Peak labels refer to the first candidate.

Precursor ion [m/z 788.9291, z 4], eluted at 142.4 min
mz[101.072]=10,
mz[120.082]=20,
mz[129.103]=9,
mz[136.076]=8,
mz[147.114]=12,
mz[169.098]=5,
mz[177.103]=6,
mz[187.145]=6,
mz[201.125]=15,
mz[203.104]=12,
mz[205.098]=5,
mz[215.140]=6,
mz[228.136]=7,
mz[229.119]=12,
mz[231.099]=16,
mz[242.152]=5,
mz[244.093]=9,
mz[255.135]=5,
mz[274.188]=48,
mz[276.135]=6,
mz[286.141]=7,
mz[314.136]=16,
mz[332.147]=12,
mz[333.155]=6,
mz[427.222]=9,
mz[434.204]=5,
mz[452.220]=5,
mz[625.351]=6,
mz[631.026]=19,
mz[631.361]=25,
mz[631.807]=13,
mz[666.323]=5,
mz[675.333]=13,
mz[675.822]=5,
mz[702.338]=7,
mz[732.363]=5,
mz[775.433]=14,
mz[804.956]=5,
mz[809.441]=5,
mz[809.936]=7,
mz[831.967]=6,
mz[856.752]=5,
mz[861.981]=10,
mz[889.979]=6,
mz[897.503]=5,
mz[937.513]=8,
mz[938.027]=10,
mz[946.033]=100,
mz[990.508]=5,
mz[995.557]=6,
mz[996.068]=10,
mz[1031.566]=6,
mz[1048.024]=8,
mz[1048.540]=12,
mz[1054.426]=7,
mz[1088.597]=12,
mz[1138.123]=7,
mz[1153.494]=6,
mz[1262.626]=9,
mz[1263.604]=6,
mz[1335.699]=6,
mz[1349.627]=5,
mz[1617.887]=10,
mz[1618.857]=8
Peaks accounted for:
274.188,y2
804.956,y14++
861.981,y15++
897.503,y16++
946.033,y17++
631.026,y17+++
995.557,y18++
1088.597,y20++
1138.123,y21++
231.099,b2
332.147,b3
1262.626,b12
937.513,y17-NH3++
314.136,b3-H2O
427.222,b4-H2O
732.363,b7-H2O
203.104,a2
169.098,int PA
177.103,int GF-CO
187.145,int TI-CO
205.098,int GF
215.140,int TI
228.136,int QV
242.152,int IQ
276.135,int FQ
286.141,int VDA
333.155,int GFQ
434.204,int TGFQ
101.072,Imm-Q
120.082,Imm-F
631.361,y17+++ M+1
996.068,y18++ M+1
First choice: TETITGFQVDAVPANGQTPIQRTIKPDVR
Estimated confidence: 90%
Chemical formula: C137H226N40O45
Theoretical neutral mass: 3151.6626 Da
Cleavages seen: 10 of 28
Protein: Fibronectin (FN1, P02751)
Precursor neutral mass: 3151.687 Da

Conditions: In terms of species, the sample is from Homo sapiens. Sample details: method: Q Exactive, LC-MS/MS. Proteins were proteolysed with trypsin. Fragmentation = HCD.